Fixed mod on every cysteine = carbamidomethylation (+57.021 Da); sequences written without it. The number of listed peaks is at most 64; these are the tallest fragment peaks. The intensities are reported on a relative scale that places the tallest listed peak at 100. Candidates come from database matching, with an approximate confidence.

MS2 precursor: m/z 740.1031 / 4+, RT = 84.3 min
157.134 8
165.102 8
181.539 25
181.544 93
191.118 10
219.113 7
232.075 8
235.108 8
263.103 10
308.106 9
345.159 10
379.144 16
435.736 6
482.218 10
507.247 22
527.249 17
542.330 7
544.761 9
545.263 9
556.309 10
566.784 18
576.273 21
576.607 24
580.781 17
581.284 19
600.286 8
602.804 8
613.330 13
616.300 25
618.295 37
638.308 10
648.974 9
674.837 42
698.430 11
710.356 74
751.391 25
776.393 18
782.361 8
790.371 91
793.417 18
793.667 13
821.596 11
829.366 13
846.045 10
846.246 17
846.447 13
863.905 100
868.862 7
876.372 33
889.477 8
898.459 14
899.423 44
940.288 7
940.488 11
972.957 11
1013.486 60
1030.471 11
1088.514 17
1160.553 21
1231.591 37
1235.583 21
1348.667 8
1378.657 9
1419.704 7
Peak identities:
- a(2)+, 157.134
- internal FA-CO, 191.118
- internal FA, 219.113
- internal CA, 232.075
- internal FD-CO, 235.108
- internal FD, 263.103
- internal FC, 308.106
- b(3)+, 345.159
- internal AFC, 379.144
- b(4)+, 482.218
- b(9)++, 507.247
- y(13)+++, 527.249
- y(5)+, 542.330
- y(9)++, 544.761
- y(9)++ M+1, 545.263
- y(14)+++, 576.273
- y(14)+++ M+1, 576.607
- b(10)++, 580.781
- b(5)+, 581.284
- b(11)++, 616.300
- y(10)++, 618.295
- b(6)+, 638.308
- y(16)+++, 648.974
- y(11)++, 674.837
- y(6)+, 698.430
- y(12)++, 710.356
- b(7)+, 751.391
- y(13)++, 790.371
- y(14)++, 863.905
- b(8)+, 898.459
- y(15)++, 899.423
- y(16)++, 972.957
- b(9)+, 1013.486
- y(17)++, 1030.471
- y(9)+, 1088.514
- b(10)+, 1160.553
- b(11)+, 1231.591
- y(10)+, 1235.583
- y(11)+, 1348.667
- b(12)+, 1378.657
- y(12)+, 1419.704
Assignment: ALCHVGLFDFAFCALFDCDRPVAQK
Confidence: confident
Calculated mass: 2956.3823 Da
Share of listed intensity explained: 71%
Bonds covered: 16 of 24
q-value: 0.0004
Source protein: Integrator complex assembly factor BRAT1 (BRAT1, Q6PJG6)
Taxon: Homo sapiens

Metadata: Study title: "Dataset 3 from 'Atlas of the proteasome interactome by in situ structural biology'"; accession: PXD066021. The sample analysed here came from Homo sapiens. Proteasomes in HCT116 cells with a biotin-tagged RPN11 subunit were crosslinked in situ with SDA and UV light. Crosslinked proteasomes were pulled down and analysed by crosslinking mass spectrometry to map interactions. Crosslinked peptides were enriched by size-exclusion and strong cation exchange fractionation. SDA in situ photo-crosslinking, streptavidin pulldown of RPN11-tagged proteasomes, TEV elution, digestion, peptide SEC then SCX fractionation, Orbitrap Eclipse with FAIMS and BoxCar acquisition. Sample details: strain: HCT116; material: cells; genotype: RPN11 biotin-TEV tagged knock-in; treatment: in situ SDA UV crosslinking. Enzymatic digestion was performed using trypsin. Mass spectrometer: Orbitrap Eclipse.